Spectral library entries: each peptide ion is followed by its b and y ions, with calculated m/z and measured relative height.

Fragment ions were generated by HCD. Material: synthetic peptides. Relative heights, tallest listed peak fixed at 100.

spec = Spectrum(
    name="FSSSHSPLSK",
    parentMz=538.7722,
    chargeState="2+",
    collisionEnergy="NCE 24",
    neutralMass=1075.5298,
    mz=[147.113,234.145,235.108,334.690,378.206,421.722,444.282,465.238,531.314,546.231,633.263,668.373,755.405,842.437,843.400,929.469,930.432],
    intensity=[27,38,37,10,10,100,26,82,49,24,28,31,22,66,45,25,30],
    assignment=["y1","y2","b2","y6^2","y7^2","y8^2","y4","y9^2","y5","b5","b6","y6","y7","y8","b8","y9","b9"]
)

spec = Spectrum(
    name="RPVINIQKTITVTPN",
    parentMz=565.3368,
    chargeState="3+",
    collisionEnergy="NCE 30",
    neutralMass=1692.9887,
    mz=[133.061,230.114,331.161,353.230,466.314,525.825,580.357,582.367,632.890,682.425,693.441,732.948,821.499,949.594,1050.642],
    intensity=[9,100,8,3,5,4,5,2,4,4,7,5,13,2,2],
    assignment=["y1","y2","y3","b3","b4","b9^2","b5","b10^2","b11^2","b12^2","b6","b13^2","b7","b8","b9"]
)

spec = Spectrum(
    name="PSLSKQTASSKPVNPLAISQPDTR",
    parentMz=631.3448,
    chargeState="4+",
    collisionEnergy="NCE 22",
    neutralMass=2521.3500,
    mz=[175.119,185.092,244.627,276.167,352.172,391.194,407.227,408.714,444.233,450.743,475.928,488.246,508.279,545.974,549.301,569.653,607.347,616.305,636.358,679.044,703.337,713.388,713.390,780.096,816.421,818.457,853.975,887.458,910.517,954.033,1018.063],
    intensity=[1,2,7,10,6,1,2,10,5,1,7,60,63,33,6,100,23,24,16,3,51,26,26,2,24,16,57,45,10,3,3],
    assignment=["y1","b2","y4^2","y2","y6^2","y3","b8^2","y7^2","y8^2","b9^2","b14^3","y4","b15^3","b16^3","y10^2","b17^3","b18^3","y5","b19^3","b20^3","y6","b14^2","y20^3","y22^3","y7","b16^2","b17^2","y8","b18^2","b19^2","b20^2"]
)

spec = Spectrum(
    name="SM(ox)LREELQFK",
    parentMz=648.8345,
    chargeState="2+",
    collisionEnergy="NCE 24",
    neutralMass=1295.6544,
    mz=[147.113,235.075,294.181,422.240,438.218,502.247,504.260,535.324,575.782,605.318,664.366,762.345,793.409,875.429,1003.488,1062.594,1150.556],
    intensity=[54,7,90,17,7,28,4,28,10,4,10,36,7,32,100,7,54],
    assignment=["y1","b2","y2","y3","b7^2","b8^2","b4","y4","b9^2","y9^2","y5","b6","y6","b7","b8","y8","b9"]
)

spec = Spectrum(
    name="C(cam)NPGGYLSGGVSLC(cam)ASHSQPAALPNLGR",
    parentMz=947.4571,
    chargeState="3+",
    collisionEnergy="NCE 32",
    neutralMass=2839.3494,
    mz=[175.119,232.140,275.081,556.320,669.404,740.441,789.894,846.436,889.952,908.531,939.486,996.508,1036.590,1040.024,1096.566,1123.622,1206.608,1235.119,1260.681,1283.645,1347.713,1578.781,1778.897],
    intensity=[10,5,35,59,12,7,10,8,9,100,8,23,18,46,25,40,12,11,15,15,16,12,8],
    assignment=["y1","y2","b2","y5","y6","y7","y15^2","y16^2","y17^2","y9","y18^2","y20^2","y10","y21^2","y22^2","y11","y24^2","y25^2","y12","y26^2","y13","y15","y17"]
)

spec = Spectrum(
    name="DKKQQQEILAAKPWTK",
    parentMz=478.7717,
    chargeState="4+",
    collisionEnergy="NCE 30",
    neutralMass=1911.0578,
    mz=[147.113,244.129,248.160,266.150,314.674,330.197,365.716,372.224,378.704,401.235,434.240,443.225,457.777,461.265,493.616,499.767,514.319,531.293,555.642,556.309,556.986,578.840,589.325,591.828,599.684,627.346,628.341,642.869,659.388,691.394,730.425,756.400,801.462,885.442,914.546,998.527],
    intensity=[19,7,10,36,3,3,7,2,3,13,9,14,19,2,3,22,8,100,1,17,18,12,4,19,2,13,5,3,7,2,10,3,12,2,4,3],
    assignment=["y1","b2","y2","y4^2","b5^2","y5^2","y6^2","b3","b6^2","y7^2","y3","b7^2","y8^2","b12^3","b13^3","b8^2","y9^2","y4","b14^3","b9^2","y14^3","y10^2","b15^3","b10^2","y15^3","b11^2","b5","y11^2","y5","b12^2","y6","b6","y7","b7","y8","b8"]
)

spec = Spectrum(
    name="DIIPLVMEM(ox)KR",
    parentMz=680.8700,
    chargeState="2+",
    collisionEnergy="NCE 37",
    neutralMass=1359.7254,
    mz=[175.119,229.118,303.214,342.202,355.670,405.204,439.255,450.249,461.746,510.272,566.815,579.292,710.332,809.401,922.485,1019.538,1132.622],
    intensity=[24,100,7,7,5,11,4,7,9,48,3,12,53,60,24,67,3],
    assignment=["y1","b2","y2","b3","y5^2","y6^2","b4","y3","y7^2","y8^2","y9^2","y4","y5","y6","y7","y8","y9"]
)

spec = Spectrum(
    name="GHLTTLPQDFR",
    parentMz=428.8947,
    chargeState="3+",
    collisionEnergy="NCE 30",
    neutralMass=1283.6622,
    mz=[175.119,195.088,219.111,308.172,312.179,322.187,331.666,409.219,437.214,510.267,565.273,623.351,662.326],
    intensity=[11,24,2,25,2,67,100,10,30,49,38,22,88],
    assignment=["y1","b2","y3^2","b3","b6^2","y2","y5^2","b4","y3","b5","y4","b6","y5"]
)

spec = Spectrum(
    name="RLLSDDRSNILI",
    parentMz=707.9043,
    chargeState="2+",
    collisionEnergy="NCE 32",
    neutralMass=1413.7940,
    mz=[132.102,245.186,270.192,383.277,428.735,470.309,472.251,529.273,585.336,585.815,642.357,700.362,715.446,830.473,945.500,1032.532,1145.616,1258.700],
    intensity=[6,15,5,11,18,5,9,31,100,23,38,47,49,80,4,13,20,20],
    assignment=["y1","y2","b2","b3","b7^2","b4","b8^2","b9^2","b5","b10^2","b11^2","b6","y6","y7","y8","y9","y10","y11"]
)